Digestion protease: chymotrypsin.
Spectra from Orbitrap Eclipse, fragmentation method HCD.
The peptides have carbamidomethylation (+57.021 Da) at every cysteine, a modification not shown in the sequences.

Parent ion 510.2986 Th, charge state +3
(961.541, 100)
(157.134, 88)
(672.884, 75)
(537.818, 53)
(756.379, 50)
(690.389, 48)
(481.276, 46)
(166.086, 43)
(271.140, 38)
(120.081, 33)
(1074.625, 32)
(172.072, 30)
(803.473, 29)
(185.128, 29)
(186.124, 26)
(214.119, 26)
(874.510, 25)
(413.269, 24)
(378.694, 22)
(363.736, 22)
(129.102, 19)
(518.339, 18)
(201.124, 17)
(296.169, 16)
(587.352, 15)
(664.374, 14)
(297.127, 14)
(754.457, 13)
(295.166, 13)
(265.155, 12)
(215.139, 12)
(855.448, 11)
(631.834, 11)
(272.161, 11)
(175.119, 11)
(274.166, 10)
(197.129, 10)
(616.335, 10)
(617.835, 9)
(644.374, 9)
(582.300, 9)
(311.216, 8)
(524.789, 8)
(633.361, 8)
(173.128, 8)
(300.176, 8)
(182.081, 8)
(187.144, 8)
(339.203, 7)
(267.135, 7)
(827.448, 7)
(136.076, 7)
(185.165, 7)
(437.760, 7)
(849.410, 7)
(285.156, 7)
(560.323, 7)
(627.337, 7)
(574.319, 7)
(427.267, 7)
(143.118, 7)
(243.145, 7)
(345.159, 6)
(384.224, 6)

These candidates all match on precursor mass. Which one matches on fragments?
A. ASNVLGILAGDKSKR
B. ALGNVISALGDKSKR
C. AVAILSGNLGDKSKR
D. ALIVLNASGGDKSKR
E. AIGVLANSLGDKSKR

B; ALGNVISALGDKSKR.

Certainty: very strong
Fragment assignments:
157.134	a2
172.072	internal-GN
173.128	internal-IS-CO
175.119	y1
185.128	b2
186.124	internal-NV-CO
201.124	internal-IS
214.119	internal-NV
271.140	internal-GNV
272.161	internal-ISA
285.156	internal-LGN
384.224	internal-LGNV
437.760	y8^2+
481.276	y9^2+
518.339	y4
537.818	y10^2+
587.352	y11^2+
616.335	y5-NH3
633.361	y5
644.374	y12^2+
664.374	y13-NH3^2+
672.884	y13^2+
690.389	y6
803.473	y7
874.510	y8
961.541	y9
1074.625	y10